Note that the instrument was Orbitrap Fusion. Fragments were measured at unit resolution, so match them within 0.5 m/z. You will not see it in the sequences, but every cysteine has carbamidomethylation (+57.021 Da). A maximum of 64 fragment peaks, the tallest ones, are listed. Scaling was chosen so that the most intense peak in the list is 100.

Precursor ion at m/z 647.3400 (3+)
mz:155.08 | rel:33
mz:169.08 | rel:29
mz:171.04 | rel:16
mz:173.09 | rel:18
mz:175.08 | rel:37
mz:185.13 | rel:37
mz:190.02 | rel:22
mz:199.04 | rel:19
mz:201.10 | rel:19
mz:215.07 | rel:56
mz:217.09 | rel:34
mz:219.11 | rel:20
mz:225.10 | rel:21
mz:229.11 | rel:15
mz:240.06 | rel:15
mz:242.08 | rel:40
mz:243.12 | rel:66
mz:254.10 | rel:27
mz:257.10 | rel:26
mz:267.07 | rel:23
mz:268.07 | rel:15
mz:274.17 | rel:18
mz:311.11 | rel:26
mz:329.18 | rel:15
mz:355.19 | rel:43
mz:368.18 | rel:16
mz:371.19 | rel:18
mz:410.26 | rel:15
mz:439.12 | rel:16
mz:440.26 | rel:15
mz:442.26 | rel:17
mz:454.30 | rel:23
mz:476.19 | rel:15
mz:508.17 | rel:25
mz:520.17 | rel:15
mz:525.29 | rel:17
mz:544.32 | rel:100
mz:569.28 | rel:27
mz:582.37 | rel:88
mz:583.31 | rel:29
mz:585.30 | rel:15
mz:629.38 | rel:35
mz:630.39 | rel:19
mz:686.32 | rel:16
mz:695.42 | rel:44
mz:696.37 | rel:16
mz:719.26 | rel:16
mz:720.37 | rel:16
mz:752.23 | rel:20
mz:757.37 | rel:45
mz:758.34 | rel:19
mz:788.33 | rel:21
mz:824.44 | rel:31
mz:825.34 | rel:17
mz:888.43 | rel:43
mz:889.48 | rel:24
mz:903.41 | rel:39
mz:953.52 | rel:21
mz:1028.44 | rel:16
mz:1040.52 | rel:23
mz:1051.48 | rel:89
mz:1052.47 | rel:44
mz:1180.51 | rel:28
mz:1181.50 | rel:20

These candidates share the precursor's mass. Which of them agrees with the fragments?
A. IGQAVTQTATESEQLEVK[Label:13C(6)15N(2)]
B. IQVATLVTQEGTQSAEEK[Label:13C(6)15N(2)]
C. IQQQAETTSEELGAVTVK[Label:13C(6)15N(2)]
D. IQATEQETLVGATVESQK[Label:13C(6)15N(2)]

(C)

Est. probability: 99%
Peak assignments: [(155.08, "y1"), (254.10, "y2"), (355.19, "y3"), (454.30, "y4"), (525.29, "y5"), (582.37, "y6"), (695.42, "y7"), (824.44, "y8"), (953.52, "y9"), (1040.52, "y10"), (686.32, "y13²⁺"), (242.08, "b2"), (569.28, "b5"), (225.10, "b2-NH3"), (583.31, "y6+i"), (696.37, "y7+i"), (825.34, "y8+i")]